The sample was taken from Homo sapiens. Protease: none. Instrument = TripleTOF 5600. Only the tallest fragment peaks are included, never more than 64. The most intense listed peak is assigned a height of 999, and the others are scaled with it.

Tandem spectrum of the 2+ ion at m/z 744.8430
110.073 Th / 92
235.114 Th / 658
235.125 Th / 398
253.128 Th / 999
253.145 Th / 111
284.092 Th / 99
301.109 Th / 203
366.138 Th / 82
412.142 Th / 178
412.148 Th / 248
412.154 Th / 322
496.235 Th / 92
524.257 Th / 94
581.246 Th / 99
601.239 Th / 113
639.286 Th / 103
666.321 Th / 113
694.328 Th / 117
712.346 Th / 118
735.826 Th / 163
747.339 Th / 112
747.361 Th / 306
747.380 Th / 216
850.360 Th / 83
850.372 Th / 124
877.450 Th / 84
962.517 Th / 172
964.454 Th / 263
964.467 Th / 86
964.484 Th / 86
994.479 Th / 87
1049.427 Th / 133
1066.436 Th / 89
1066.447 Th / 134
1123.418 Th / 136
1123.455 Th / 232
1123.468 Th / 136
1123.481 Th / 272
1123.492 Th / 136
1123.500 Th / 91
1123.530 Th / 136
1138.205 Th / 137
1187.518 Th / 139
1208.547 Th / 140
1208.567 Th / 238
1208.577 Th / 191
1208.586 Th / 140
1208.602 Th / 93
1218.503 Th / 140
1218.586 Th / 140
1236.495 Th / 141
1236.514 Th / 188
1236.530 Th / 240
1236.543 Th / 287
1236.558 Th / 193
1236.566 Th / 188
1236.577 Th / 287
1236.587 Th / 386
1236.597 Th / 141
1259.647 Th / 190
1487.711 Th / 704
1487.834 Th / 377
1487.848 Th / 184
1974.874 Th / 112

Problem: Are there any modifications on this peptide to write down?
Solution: Yes, the peptide has cyclisation to pyroglutamate on the N-terminus.

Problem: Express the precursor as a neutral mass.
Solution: Neutral mass = 2 × (m/z − 1.00728) = 1487.671 Da.

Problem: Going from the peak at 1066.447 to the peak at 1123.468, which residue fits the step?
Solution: They sit 57.021 apart, and that matches glycine (G) (residue mass 57.021).

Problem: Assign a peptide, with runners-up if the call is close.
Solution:
- [-17.0265]-QGDQLSTHTDGIPH 99%

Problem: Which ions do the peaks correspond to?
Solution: 253.128 = y2, 964.454 = y9, 284.092 = b3, 412.148 = b4, 850.372 = b8, 1066.447 = b10, 1123.468 = b11, 1236.543 = b12, 1049.427 = b10-NH3, 1218.503 = b12-H2O, 1208.567 = a12, 735.826 = prec-H2O^2+, 110.073 = imm(H)

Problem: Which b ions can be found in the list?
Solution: b3, b4, b8, b10, b11 and b12.

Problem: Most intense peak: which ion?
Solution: That peak, m/z 253.128, is y2: the last 2 residues (PH), charge 1+.

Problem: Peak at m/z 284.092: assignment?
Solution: m/z 284.092 is assigned as b3, that is, the first 3 residues (QGD), charge 1+.

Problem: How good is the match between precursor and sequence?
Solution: m/z (calc) = 744.8393; error = +4.9 ppm.